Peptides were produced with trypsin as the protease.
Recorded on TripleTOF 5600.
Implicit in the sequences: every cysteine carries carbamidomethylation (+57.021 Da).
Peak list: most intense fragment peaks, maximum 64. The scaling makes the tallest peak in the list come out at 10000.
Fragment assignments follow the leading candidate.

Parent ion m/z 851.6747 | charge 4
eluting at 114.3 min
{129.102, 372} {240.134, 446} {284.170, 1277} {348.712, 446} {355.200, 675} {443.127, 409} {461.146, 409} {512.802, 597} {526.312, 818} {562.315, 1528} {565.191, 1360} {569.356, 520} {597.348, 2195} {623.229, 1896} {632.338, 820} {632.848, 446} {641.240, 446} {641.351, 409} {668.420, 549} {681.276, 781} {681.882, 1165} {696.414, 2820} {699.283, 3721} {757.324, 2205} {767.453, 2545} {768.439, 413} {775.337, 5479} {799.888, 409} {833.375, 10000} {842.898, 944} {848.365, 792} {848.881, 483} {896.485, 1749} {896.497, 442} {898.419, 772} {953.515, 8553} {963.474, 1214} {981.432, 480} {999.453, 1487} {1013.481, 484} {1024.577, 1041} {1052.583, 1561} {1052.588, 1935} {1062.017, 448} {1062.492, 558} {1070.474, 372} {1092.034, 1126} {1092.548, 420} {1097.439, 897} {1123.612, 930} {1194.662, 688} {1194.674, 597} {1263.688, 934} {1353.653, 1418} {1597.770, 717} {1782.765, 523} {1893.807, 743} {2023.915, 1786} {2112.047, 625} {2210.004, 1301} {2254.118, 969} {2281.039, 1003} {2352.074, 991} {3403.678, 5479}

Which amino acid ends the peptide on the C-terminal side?
Lysine, symbol K.

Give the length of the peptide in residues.
Length: 31 residues.

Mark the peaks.
284.170: y2 +HK
623.229: y5 +S[Phospho]GD
1097.439: y9
848.365: y14++
1782.765: y15 +S
2023.915: y17 +LQ
2210.004: y19 +SV
2281.039: y20 +A
2352.074: y21 +A
526.312: b4
597.348: b5 +A
696.414: b6 +V
348.712: b6++
767.453: b7 +A
896.497: b8 +E
953.515: b9 +G
1052.583: b10 +V
1123.612: b11 +A
562.315: b11++
1194.662: b12 +A
641.351: b13++ +S
129.102: y1-H2O
999.453: y9-H3PO4
1353.653: y12-H3PO4
1597.770: y14-H3PO4
842.898: y15-H3PO4++
1893.807: y16-NH3
963.474: y17-H3PO4++
2112.047: y19-H3PO4
1092.034: y20-H3PO4++
2254.118: y21-H3PO4
1263.688: b13-H2O
632.338: b13-H2O++
632.848: b13-NH3++
681.882: b14-H2O++
569.356: a5
668.420: a6
3403.678: prec
355.200: int. PEK

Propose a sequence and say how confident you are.
RQLQAVAEGVAASVLQSPFPEKPTEFS[Phospho]GDHK 90% or RQLQAVAEGVAASVLQSPFPEKPT[Phospho]EFSGDHK 10%
Too few site-determining ions to place the modification firmly.

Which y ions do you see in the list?
y2, y5, y9, y14, y15, y17, y19, y20 and y21.

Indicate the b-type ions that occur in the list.
b4, b5, b6, b7, b8, b9, b10, b11, b12 and b13.

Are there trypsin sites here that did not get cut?
1, located after R1.